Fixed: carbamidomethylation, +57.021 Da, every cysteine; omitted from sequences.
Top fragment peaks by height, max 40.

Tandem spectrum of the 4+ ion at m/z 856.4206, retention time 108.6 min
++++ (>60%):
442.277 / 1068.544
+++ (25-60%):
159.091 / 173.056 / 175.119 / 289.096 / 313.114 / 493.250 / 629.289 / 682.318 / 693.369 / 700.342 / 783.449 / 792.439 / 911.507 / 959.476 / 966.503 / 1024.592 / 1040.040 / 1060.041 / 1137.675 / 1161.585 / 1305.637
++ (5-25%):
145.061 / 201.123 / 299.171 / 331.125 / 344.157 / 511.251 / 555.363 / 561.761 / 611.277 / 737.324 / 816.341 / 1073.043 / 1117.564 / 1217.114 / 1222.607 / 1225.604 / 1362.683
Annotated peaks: [(175.119, "y1+ +R"), (442.277, "y4+ +PAV"), (555.363, "y5+ +L"), (783.449, "y7+ +NN"), (911.507, "y8+ +Q"), (1024.592, "y9+ +L"), (1137.675, "y10+ +L"), (966.503, "y17++"), (1040.040, "y18++ +F"), (1068.544, "y19++ +G"), (1161.585, "y20++ +W"), (1225.604, "y21++ +Q"), (1305.637, "y22++ +C"), (173.056, "b1+ +(+43.01)-E"), (331.125, "b3+ +TG"), (629.289, "b6+ +ANL"), (1060.041, "y19-NH3++"), (313.114, "b3-H2O+"), (611.277, "b6-H2O+"), (682.318, "b7-H2O+"), (145.061, "a1+"), (289.096, "CQ internal"), (299.171, "ANL internal"), (344.157, "TGAN internal"), (159.091, "Imm-W")]
Putative peptide: (+43.01)-ETGANLAICQWGFDDEANHLLLQNNLPAVR
Estimated probability: 99%
Modifications: carbamylation on the N-terminus
Formula: C148H228N44O48S
Theoretical neutral mass: 3421.6473 Da
From protein: T-complex protein 1 subunit epsilon (CCT5, P48643)
Position in protein: 294-323
Measured neutral mass: 3421.653 Da
Order not fixed by the main ion series: T2-G3, A4-L6, A7-I8, D14-L20, P27-V29

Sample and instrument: The sample derives from Homo sapiens. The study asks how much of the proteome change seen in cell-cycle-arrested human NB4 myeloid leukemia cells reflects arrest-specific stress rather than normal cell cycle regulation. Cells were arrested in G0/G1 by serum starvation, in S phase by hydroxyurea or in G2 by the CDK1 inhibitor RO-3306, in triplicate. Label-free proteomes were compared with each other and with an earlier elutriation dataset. The digest was prepared with trypsin. The experiment used HCD for fragmentation.